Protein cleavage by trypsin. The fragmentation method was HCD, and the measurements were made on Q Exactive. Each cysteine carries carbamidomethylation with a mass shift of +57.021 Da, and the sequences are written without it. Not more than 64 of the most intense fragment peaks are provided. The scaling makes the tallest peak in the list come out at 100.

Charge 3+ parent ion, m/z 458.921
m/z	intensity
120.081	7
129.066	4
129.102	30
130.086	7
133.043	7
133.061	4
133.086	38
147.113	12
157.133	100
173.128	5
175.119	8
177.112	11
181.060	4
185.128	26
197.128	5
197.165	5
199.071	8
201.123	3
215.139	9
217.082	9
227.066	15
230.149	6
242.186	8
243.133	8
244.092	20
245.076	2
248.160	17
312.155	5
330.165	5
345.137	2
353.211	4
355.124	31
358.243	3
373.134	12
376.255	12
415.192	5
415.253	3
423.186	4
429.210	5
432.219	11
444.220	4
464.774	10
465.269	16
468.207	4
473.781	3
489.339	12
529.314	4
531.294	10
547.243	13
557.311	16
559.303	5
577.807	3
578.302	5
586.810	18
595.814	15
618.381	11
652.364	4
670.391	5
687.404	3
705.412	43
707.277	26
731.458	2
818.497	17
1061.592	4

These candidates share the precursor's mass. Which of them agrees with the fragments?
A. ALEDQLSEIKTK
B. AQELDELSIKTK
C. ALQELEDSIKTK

Answer: A
The b and y ion matches total 13 for A, 6 for B and 7 for C.

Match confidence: 99%
Peak identities:
y1 +K	147.113
y2 +T	248.160
y3 +K	376.255
y4 +I	489.339
y5 +E	618.381
y6 +S	705.412
y6^2+	353.211
y7 +L	818.497
y8^2+ +Q	473.781
y9^2+ +D	531.294
y10^2+ +E	595.814
y11^2+ +L	652.364
b2 +AL	185.128
y1-H2O	129.102
y1-NH3	130.086
y2-H2O	230.149
y3-H2O	358.243
y6-H2O	687.404
y8-H2O^2+	464.774
y8-NH3^2+	465.269
y10-H2O^2+	586.810
a2	157.133
LS-CO internal	173.128
SE-H2O internal	199.071
LS internal	201.123
LE-CO internal	215.139
SE internal	217.082
ED-H2O internal	227.066
IK internal	242.186
LE internal	243.133
DQ internal	244.092
ED internal	245.076
LSE-H2O internal	312.155
LSE internal	330.165
EDQ-H2O internal	355.124
EDQ internal	373.134